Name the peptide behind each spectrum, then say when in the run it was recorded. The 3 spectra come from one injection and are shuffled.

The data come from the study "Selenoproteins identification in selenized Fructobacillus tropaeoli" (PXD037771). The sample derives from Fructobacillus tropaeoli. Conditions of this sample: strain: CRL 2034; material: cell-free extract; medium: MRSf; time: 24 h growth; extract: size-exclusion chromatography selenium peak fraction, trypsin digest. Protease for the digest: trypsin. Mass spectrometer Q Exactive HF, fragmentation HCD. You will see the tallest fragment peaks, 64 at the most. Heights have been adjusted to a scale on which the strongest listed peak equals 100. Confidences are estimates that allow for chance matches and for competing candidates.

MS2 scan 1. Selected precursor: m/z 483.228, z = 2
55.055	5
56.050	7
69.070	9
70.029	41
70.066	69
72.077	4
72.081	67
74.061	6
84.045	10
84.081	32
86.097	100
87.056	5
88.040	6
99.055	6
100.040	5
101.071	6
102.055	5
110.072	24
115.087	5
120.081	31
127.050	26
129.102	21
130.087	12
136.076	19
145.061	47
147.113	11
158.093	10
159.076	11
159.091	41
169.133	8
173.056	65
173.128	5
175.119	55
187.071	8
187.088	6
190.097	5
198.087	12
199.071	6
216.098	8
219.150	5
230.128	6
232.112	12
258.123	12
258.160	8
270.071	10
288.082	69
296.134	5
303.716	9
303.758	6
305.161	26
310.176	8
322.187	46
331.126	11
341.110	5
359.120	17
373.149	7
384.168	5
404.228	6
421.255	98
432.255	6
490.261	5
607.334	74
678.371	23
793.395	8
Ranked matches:
- N[Deamidated]GDAWVFR 0.98
Annotation:
421.26	y3
607.33	y4
288.08	b3
72.08	V immonium
173.06	b2
175.12	y1
145.06	a2
322.19	y2
159.09	W immonium
120.08	F immonium
305.16	y2-NH3
678.37	y5
359.12	b4
258.12	int(AW)
331.13	a4
159.08	int(DA-CO)
270.07	b3-H2O
158.09	y1-NH3
793.40	y6
187.07	int(DA)
373.15	int(DAW)
404.23	y3-NH3
230.13	int(AW-CO)
88.04	a1
341.11	b4-H2O
RT: 59.5 min

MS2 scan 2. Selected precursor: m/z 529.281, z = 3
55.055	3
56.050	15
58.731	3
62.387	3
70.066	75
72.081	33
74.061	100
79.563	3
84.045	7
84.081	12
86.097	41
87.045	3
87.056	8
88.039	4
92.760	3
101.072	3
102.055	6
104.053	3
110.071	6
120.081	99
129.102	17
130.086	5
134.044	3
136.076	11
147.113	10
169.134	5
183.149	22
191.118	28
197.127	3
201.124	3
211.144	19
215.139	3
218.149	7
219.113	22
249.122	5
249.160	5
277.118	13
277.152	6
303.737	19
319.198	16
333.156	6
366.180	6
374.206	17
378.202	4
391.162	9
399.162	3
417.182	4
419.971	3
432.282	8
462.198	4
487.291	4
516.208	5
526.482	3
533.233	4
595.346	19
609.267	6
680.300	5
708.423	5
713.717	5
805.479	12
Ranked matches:
- FAFENATPLYITAK 0.99
Annotation:
74.06	y1++
120.08	F immonium
70.07	P immonium
86.10	L/I immonium
191.12	a2
183.15	int(PL-CO)
219.11	b2
211.14	int(PL)
595.35	y5
374.21	int(PLY)
129.10	y1-H2O
319.20	y3
277.12	int(FE)
84.08	K-NH3 immonium
805.48	y7
136.08	Y immonium
147.11	y1
391.16	int(FEN)
87.06	N immonium
432.28	y4
218.15	y2
84.05	E-H2O immonium
102.06	E immonium
609.27	b5
366.18	b3
249.12	int(FE-CO)
130.09	y1-NH3
708.42	y6
680.30	b6
462.20	int(AFEN)
378.20	int(YIT)
487.29	int(PLYI)
197.13	int(IT-H2O)
201.12	y2-NH3
215.14	int(IT)
RT: 63.3 min

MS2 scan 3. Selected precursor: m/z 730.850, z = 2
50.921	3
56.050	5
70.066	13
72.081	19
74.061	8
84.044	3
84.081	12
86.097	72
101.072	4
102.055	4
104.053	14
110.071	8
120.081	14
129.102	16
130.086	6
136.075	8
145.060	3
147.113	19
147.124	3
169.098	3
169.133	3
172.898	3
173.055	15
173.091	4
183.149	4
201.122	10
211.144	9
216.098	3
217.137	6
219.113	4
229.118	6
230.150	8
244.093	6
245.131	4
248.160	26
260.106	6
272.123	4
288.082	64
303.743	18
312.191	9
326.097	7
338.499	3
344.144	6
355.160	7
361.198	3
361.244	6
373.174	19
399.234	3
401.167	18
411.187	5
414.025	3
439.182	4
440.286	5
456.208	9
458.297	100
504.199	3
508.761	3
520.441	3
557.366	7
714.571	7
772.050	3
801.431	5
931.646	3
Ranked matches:
- GDDLMQDEVPLTK 0.99
Annotation:
458.30	y4
86.10	L/I immonium
288.08	b3
248.16	y2
147.11	y1
72.08	V immonium
373.17	a4
401.17	b4
129.10	y1-H2O
173.06	b2
104.05	M immonium
70.07	P immonium
84.08	K-NH3 immonium
201.12	int(DL-CO)
312.19	int(PLT)
211.14	int(PL)
74.06	T immonium
230.15	y2-H2O
557.37	y5
130.09	y1-NH3
361.24	y3
217.14	int(LM-CO)
229.12	int(DL)
244.09	int(QD)
344.14	int(DDL)
260.11	int(MQ)
801.43	y7
440.29	y4-H2O
101.07	Q immonium
102.06	E immonium
245.13	int(LM)
183.15	int(PL-CO)
216.10	int(QD-CO)
145.06	a2
84.04	E-H2O immonium
RT: 53.0 min